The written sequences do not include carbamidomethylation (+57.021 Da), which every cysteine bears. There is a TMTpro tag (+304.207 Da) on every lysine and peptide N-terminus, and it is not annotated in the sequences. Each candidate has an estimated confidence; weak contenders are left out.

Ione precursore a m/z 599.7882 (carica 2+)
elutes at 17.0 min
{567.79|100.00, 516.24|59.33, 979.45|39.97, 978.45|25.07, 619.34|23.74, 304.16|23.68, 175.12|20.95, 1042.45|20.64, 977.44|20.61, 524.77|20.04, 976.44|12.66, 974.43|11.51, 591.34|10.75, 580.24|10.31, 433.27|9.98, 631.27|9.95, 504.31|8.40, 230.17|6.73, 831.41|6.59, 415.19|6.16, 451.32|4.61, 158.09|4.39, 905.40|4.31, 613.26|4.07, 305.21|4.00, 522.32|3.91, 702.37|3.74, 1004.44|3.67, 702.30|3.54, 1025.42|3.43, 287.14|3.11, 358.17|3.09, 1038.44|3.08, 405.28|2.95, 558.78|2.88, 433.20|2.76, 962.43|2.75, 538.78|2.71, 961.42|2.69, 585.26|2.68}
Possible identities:
#1 QAN[Deamidated]M[Oxidation]EER (confident)
Chemical formula: C41[13C]7H80N12[15N]2O19S | Calculated monoisotopic mass: 1197.5620 Da | Cleavages seen: 6 of 6 | From protein: Gelsolin (Gsn, P13020) | Organism: Mus musculus | Precursor neutral mass: 1197.562 Da
Labelled peaks:
175.12	y1
304.16	y2
433.20	y3
580.24	y4
433.27	b1
504.31	b2
619.34	b3
158.09	y1-NH3
287.14	y2-NH3
415.19	y3-H2O
516.24	y4-CH4SO
631.27	y5-CH4SO
702.30	y6-CH4SO
702.37	b4-CH4SO
831.41	b5-CH4SO
405.28	a1
591.34	a3
567.79	p-CH4SO++
305.21	intact tag

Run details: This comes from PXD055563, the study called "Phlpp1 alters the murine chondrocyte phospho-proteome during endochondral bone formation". organism=Mus musculus. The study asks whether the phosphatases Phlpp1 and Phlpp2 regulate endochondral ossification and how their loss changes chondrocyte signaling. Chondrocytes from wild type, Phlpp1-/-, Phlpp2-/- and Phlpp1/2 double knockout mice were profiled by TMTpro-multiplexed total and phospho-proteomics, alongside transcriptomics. Sample details: material: chondrocytes; extract: total protein (unenriched); fraction: 03. Cleavage enzyme: trypsin. These spectra were measured on Orbitrap Fusion Lumos.